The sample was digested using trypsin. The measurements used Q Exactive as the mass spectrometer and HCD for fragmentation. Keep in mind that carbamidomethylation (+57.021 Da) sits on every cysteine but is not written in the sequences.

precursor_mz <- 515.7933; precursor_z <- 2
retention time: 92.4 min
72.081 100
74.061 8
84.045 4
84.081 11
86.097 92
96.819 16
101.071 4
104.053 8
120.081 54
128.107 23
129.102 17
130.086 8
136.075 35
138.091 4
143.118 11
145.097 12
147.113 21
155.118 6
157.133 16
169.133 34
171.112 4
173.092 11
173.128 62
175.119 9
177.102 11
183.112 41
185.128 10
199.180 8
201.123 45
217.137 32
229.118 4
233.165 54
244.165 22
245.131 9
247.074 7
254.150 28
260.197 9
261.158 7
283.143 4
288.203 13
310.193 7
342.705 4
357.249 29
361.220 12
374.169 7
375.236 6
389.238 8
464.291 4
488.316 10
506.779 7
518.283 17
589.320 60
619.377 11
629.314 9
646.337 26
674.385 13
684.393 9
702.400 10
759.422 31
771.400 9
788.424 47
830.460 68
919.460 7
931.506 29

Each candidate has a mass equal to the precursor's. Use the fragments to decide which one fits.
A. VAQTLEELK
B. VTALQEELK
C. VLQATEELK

B, namely VTALQEELK. Matching the b and y ions to the spectrum gives 7 for A, 9 for B and 6 for C.

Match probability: 0.99
Assignments:
- 147.113: y1
- 260.197: y2
- 389.238: y3
- 518.283: y4
- 646.337: y5
- 759.422: y6
- 830.460: y7
- 931.506: y8
- 201.123: b2
- 129.102: y1-H2O
- 130.086: y1-NH3
- 629.314: y5-NH3
- 183.112: b2-H2O
- 254.150: b3-H2O
- 173.128: a2
- 244.165: a3
- 145.097: int(TA-CO)
- 157.133: int(AL-CO)
- 173.092: int(TA)
- 185.128: int(AL)
- 72.081: V immonium
- 74.061: T immonium
- 84.045: E-H2O immonium
- 84.081: K-NH3 immonium
- 86.097: L/I immonium
- 101.071: Q immonium
Likely co-fragmented peptide: LMNGEITVR/2 at m/z 516.78, with y1 175.119, b2 245.131, y3 375.236, y4 488.316, y6 674.385, y7 788.424, y8 919.460